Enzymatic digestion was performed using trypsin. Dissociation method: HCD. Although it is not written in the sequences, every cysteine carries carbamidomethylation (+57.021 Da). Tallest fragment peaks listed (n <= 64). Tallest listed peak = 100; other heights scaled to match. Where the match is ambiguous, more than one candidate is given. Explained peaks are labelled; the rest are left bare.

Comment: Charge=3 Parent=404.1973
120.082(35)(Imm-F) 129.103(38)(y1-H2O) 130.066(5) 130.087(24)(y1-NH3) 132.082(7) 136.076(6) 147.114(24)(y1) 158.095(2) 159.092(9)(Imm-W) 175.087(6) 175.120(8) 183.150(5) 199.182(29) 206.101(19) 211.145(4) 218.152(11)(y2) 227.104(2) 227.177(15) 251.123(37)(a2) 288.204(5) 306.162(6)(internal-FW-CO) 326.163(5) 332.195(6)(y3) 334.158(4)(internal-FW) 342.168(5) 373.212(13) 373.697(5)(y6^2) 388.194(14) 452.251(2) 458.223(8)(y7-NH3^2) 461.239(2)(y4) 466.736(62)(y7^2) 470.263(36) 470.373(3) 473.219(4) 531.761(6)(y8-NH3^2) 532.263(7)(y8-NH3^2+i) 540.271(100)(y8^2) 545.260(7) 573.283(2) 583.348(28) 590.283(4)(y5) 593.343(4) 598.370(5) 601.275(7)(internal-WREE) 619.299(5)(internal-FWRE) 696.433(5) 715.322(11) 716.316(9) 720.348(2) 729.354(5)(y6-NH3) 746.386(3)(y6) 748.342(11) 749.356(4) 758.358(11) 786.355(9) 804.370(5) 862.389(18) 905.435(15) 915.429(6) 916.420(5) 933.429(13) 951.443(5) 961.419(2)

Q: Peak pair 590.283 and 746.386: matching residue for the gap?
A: The gap is 156.103, which matches arginine (R), residue mass 156.101.

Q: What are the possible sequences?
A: MFWREENAK (0.99)

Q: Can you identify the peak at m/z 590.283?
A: The peak at m/z 590.283 belongs to y5, i.e. the last 5 residues (EENAK), charge 1+.

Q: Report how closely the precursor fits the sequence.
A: The calculated m/z is 404.1940, so the error is +8.2 ppm.

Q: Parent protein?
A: Paraneoplastic antigen Ma1 (PNMA1, Q8ND90), residues 54 to 62.

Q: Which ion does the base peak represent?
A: m/z 540.271 is identified as y8^2, representing the last 8 residues (FWREENAK), charge 2+.